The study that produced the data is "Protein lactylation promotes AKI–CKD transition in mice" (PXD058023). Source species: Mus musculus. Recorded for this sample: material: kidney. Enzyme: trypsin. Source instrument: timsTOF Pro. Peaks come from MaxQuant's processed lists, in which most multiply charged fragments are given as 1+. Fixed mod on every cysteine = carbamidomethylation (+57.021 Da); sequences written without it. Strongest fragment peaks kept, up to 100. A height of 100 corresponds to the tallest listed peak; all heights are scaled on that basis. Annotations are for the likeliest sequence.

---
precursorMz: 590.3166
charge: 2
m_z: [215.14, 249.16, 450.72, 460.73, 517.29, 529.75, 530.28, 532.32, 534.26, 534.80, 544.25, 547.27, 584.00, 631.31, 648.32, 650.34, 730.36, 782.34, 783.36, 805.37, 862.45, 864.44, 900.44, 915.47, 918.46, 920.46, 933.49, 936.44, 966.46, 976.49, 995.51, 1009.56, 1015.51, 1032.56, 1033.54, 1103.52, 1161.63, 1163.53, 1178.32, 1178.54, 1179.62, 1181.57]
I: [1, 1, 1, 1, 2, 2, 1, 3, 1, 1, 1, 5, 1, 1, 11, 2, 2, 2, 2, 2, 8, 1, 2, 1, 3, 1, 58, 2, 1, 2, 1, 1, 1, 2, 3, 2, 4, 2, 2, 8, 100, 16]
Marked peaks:
ion	m/z
b4	532.32
y5	547.27
y6	648.32
y7	862.45
y8-H2O	915.47
y8	933.49
b8	976.49
b9-H2O	1015.51
y9	1032.56
b9	1033.54
precursor	1179.62
Shortlist:
#1 FVAK(+86.04)TEDVGK, probability 90%
Mods: hydroxyisobutyrylation on K4
Elemental formula: C53H86N12O18
Precursor error: +0.3 ppm
Share of listed intensity explained: 73%
Cleavages seen: 7 of 9
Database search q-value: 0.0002
Protein: Trafficking protein particle complex subunit 11 (Trappc11, B2RXC1)
Organism: Mus musculus
Precursor neutral mass: 1178.619 Da
Order not shown by the fragments: E6-V8